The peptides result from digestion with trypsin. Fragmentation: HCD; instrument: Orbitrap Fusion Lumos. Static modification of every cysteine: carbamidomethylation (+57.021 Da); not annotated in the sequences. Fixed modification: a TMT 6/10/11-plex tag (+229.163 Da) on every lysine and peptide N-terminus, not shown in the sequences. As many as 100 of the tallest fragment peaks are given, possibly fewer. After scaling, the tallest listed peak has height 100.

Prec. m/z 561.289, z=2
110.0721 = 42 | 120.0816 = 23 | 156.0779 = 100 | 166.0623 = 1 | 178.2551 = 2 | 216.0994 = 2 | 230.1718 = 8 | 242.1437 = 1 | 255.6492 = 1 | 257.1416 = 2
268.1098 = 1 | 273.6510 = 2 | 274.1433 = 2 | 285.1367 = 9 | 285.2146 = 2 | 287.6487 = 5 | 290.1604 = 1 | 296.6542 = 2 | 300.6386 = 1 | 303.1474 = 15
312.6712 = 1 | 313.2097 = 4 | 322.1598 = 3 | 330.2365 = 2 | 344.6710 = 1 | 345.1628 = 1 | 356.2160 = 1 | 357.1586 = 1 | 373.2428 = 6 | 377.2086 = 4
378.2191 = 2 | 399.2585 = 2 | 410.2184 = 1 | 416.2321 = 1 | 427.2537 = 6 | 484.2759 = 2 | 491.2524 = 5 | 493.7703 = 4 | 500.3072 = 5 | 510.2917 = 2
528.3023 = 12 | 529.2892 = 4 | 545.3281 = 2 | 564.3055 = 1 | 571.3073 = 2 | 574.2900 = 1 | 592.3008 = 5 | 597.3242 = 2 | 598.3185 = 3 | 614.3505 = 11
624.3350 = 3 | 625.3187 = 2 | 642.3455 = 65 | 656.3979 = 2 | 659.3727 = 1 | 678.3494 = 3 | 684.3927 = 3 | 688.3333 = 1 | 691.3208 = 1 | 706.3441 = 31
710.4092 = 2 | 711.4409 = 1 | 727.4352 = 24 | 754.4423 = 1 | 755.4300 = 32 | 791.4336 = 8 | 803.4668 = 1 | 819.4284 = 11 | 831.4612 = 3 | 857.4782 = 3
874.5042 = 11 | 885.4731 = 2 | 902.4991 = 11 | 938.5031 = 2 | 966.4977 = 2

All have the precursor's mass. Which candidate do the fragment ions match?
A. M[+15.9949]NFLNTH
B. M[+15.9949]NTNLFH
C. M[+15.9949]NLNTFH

Option B, M[+15.9949]NTNLFH. b and y ion matches: 4 for A, 9 for B and 6 for C.

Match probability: 99%
Peak assignments:
- 156.0779: y1
- 642.3455: b4-CH4SO
- 110.0721: imm H
- 755.4300: b5-CH4SO
- 706.3441: b4
- 120.0816: imm F
- 303.1474: y2
- 528.3023: b3-CH4SO
- 902.4991: b6-CH4SO
- 819.4284: b5
- 285.1367: y2-H2O
- 230.1718: cleaved tag
- 791.4336: a5
- 427.2537: b2-CH4SO
- 592.3008: b3
- 491.2524: b2
- 529.2892: parent-CH4SO++
- 377.2086: b1
- 678.3494: a4
- 216.0994: internal NT
- 966.4977: b6
- 938.5031: a6
- 574.2900: b3-H2O
- 688.3333: b4-H2O
- 564.3055: a3
- 416.2321: y3